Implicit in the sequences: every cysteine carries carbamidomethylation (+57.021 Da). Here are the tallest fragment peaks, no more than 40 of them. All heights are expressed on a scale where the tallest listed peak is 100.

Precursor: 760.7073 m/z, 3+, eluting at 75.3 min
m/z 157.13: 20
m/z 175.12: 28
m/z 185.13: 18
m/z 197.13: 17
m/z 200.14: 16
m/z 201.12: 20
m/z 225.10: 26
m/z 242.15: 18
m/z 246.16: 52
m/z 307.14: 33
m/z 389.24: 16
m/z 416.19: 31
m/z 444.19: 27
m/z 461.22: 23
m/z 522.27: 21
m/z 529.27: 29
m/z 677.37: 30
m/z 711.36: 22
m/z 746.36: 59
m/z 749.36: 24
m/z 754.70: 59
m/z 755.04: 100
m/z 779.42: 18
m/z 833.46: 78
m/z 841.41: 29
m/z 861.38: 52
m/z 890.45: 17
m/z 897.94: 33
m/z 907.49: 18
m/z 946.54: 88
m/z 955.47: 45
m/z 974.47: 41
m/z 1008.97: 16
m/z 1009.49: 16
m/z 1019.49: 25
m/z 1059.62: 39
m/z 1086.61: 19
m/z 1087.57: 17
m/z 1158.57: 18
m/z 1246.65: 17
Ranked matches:
1. QNKDLMELQALIDSHFEAR, carrying a sodium ion in place of a proton (+21.982 Da) at an undetermined site (confidence 90%)
Protein match: Troponin T, fast skeletal muscle (Tnnt3, Q9QZ47)
Ions assigned:
  175.12 y1+
  246.16 y2+
  522.27 y4+
  746.36 y6+
  861.38 y7+
  974.47 y8+
  1087.57 y9+
  1158.57 y10+
  841.41 y14++
  897.94 y15++
  955.47 y16++
  1019.49 y17++
  225.10 b2-H2O+
  1008.97 b17-H2O++
  1009.49 b17-NH3++
  754.70 prec-H2O+++
  755.04 prec-NH3+++
  157.13 internal AL-CO
  185.13 internal AL
  242.15 internal LQ

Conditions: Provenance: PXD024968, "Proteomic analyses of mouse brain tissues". The sample derives from Mus musculus. Proteolysis was carried out with trypsin. The spectra come from Q Exactive HF, and fragmentation was by HCD.